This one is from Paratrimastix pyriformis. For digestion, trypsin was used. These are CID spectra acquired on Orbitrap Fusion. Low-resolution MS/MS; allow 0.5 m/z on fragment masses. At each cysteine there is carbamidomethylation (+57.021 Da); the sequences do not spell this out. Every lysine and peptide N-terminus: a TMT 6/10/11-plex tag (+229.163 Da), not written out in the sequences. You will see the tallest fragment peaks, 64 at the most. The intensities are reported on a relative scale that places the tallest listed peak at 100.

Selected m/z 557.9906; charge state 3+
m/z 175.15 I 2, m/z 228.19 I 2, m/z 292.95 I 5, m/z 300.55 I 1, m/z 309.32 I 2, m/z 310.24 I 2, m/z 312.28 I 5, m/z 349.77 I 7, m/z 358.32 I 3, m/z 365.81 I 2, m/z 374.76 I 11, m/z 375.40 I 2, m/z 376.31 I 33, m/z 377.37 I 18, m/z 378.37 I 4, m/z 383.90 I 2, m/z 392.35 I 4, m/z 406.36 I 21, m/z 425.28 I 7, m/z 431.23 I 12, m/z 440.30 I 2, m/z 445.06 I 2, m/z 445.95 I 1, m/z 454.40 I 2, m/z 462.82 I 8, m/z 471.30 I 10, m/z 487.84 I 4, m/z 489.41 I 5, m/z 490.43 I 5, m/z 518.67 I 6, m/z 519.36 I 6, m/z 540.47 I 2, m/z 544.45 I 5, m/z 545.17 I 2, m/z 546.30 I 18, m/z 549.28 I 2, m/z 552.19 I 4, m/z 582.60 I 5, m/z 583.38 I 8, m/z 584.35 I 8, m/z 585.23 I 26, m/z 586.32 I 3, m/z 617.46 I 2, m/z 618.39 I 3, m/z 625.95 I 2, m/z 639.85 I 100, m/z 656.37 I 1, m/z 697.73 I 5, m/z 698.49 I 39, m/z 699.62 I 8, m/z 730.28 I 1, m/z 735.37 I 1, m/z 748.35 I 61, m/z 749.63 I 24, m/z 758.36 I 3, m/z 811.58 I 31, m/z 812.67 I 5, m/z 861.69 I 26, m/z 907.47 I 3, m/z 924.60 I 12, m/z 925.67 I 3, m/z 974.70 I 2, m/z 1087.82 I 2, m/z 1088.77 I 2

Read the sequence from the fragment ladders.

Precursor: m/z 557.9906; charge: 3+; neutral mass: 1670.950 Da.

With water plus a proton (19.018) as the starting point, the y ladder from the C-terminus reads:
y1 175.15: +156.13 = R
y2 312.28: +137.13 = H
y3 425.28: +113.00 = L/I
y4 585.23: +159.95 = C(+57.02)
y5 748.35: +163.12 = Y
How far from the last y ion to MH+? 923.61 = a gap, left open

b series, reading in from the N-terminus, initial value a proton (1.007):
b1 358.32: +357.31 = Q with the terminal +229.16
b2 471.30: +112.98 = L/I
b4 698.49: +227.19 = a gap that could be A + R, or L/I + N, or Q + V
b5 811.58: +113.09 = L/I
b6 924.60: +113.02 = L/I

The steps fix QL<gap 227.19>LLYCLHR, where a mass stands for residues that they leave open. I and L are not distinguished.

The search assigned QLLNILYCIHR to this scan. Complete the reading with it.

Gap 227.19 -> LN (227.127)
Its calculated mass is 1670.949 Da, and the precursor gives 1670.950.

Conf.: 0.99
Explained peaks: y5 (748.35) | b4 (698.49) | b5 (811.58) | y4 (585.23) | b10²⁺ (749.63) | b5²⁺ (406.36) | y6²⁺ (431.23) | b6 (924.60) | y5²⁺ (374.76) | b2 (471.30) | b6²⁺ (462.82) | b4+i (699.62) | y3 (425.28) | b5+i (812.67) | y2 (312.28) | b7²⁺ (544.45) | y7²⁺ (487.84) | b6+i (925.67) | y4+i (586.32) | b1 (358.32) | y1 (175.15)